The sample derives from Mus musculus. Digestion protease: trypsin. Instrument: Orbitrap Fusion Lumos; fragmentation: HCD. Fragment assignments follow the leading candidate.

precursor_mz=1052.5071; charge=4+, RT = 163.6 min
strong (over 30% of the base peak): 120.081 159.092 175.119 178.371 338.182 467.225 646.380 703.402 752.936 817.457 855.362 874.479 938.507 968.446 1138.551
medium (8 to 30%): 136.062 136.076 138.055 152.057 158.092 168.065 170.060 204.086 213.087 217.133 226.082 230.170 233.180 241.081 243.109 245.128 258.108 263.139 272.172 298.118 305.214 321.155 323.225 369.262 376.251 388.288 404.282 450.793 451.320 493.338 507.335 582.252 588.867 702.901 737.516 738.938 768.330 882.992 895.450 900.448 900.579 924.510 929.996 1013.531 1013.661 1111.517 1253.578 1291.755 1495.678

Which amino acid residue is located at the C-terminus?
R, arginine.

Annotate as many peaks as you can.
[(175.119, "y1 +R"), (338.182, "y2 +Y"), (467.225, "y3 +E"), (582.252, "y4 +D"), (768.330, "y5 +W"), (855.362, "y6 +S"), (968.446, "y7 +I"), (1138.551, "y9 +GL"), (1253.578, "y10 +D"), (1495.678, "y12 +NQ"), (737.516, "b1 +[+304.2071]-K[+304.2071]"), (369.262, "b1 2+"), (900.579, "b2 +Y"), (450.793, "b2 2+"), (1013.661, "b3 +I"), (507.335, "b3 2+"), (588.867, "b4 2+ +Y"), (1291.755, "b5 +D"), (646.380, "b5 2+"), (703.402, "b6 2+ +N"), (752.936, "b7 2+ +V"), (817.457, "b8 2+ +E"), (874.479, "b9 2+ +N"), (938.507, "b10 2+ +Q"), (158.092, "y1-NH3"), (321.155, "y2-NH3"), (929.996, "b10-NH3 2+"), (243.109, "NQ internal"), (258.108, "QE internal"), (120.081, "F immonium"), (136.076, "Y immonium"), (159.092, "W immonium"), (305.214, "intact tag")]

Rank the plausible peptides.
[+304.2071]-K[+304.2071]YIYDNVENQWQEFDMNQDGLISWDEYR
Confidence: high
Alternative assignments: none found